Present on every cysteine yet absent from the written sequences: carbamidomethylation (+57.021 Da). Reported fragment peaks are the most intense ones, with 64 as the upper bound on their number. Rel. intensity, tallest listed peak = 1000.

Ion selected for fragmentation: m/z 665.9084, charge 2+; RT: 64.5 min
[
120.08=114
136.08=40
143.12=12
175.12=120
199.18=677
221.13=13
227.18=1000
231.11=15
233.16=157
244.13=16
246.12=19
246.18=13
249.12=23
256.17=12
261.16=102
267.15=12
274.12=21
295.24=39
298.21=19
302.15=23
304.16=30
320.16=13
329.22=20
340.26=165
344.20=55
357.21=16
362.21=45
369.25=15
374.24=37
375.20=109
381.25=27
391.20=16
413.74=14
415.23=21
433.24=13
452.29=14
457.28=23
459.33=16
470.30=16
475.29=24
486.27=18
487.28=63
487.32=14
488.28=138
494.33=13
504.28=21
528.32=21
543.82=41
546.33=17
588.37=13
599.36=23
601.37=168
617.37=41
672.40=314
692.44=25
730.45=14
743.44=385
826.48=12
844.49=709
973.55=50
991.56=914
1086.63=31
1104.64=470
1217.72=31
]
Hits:
- LLIFTAALLAER - 99%
Explained intensity: 93% | Cleavages seen: 11 of 11 | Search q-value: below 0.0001 | Organism: Cupriavidus necator | Stretches of unproven order: none
Fragment assignments:
227.18  b(2)
991.56  y(9)
844.49  y(8)
199.18  a(2)
1104.64  y(10)
743.44  y(7)
672.40  y(6)
601.37  y(5)
340.26  b(3)
233.16  internal IF-CO
488.28  y(4)
175.12  y(1)
120.08  immonium F
375.20  y(3)
261.16  internal IF
487.28  y(9)-H2O^2
344.20  internal IFT-H2O
973.55  y(9)-H2O
362.21  internal IFT
543.82  y(10)-H2O^2
374.24  internal LIF
1086.63  y(10)-H2O
1217.72  y(11)
304.16  y(2)
475.29  internal LIFT
302.15  internal FTA-H2O
249.12  internal FT
298.21  internal ALL
357.21  internal TAAL
459.33  a(4)
391.20  internal FTAA
244.13  internal TAA
231.11  internal FT-H2O
369.25  internal AALL
413.74  y(8)-H2O^2
730.45  b(7)
487.32  b(4)
588.37  b(5)
433.24  internal IFTA
221.13  internal FT-CO
320.16  internal FTA
256.17  internal AAL
826.48  y(8)-H2O

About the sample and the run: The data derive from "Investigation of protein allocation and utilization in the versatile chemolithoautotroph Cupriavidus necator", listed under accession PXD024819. The origin of the sample is Cupriavidus necator H16. The protein sample was treated with trypsin for digestion. MS instrument: Q Exactive HF | fragmentation: HCD.